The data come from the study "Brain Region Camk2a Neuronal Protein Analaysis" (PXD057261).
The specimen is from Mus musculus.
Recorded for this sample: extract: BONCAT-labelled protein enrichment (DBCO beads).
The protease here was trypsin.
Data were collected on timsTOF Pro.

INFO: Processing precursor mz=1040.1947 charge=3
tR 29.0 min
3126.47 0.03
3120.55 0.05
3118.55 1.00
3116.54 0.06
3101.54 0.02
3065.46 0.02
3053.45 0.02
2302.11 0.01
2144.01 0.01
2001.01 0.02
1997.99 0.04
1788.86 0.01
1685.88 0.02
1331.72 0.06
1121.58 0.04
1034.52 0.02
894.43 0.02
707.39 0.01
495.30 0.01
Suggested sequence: RQPIPDPGLM[Oxidation]PLPDAASDLDWSNLVDAAK
Reliability: 90%
Mods: oxidation on M10
Monoisotopic mass: 3117.5441 Da
Mass error: +5.8 ppm
Intensity explained: 85%
Bonds covered: 7 of 28
From protein: Signal-induced proliferation-associated 1-like protein 1 (Sipa1l1, Q8C0T5)
Protein's organism: Mus musculus
Peaks accounted for: 495.30 b4; 707.39 b6; 894.43 y17++; 1034.52 prec-NH3+++; 1121.58 b10; 1331.72 b12; 1685.88 b16; 1997.99 y19; 2001.01 b19; 2302.11 b21; 3118.55 prec